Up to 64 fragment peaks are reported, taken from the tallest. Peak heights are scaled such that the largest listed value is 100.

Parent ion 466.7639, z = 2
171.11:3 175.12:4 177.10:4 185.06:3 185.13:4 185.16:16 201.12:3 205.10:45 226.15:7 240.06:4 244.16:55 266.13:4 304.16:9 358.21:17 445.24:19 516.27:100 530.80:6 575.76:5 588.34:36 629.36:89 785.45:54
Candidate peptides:
  FGVIASNPK (secure)
Chemical formula: C43H69N11O12; Theoretical neutral mass: 931.5127 Da; Error: +0.6 ppm; Matched intensity: 83%; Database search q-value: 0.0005; Peptide ends: one end was not made by the enzyme; Order not shown by the fragments: P8-K9
Interpreted peaks: a2 = 177.10 | internal IA = 185.13 | b2 = 205.10 | y2-H2O = 226.15 | y2 = 244.16 | b3 = 304.16 | y3 = 358.21 | y4 = 445.24 | y5 = 516.27 | y6 = 629.36 | y8 = 785.45

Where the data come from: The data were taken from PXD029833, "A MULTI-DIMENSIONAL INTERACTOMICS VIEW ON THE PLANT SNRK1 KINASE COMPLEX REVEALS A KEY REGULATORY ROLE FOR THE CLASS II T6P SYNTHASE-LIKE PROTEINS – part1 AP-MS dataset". Species: Arabidopsis thaliana. Proteins were cut into peptides with trypsin.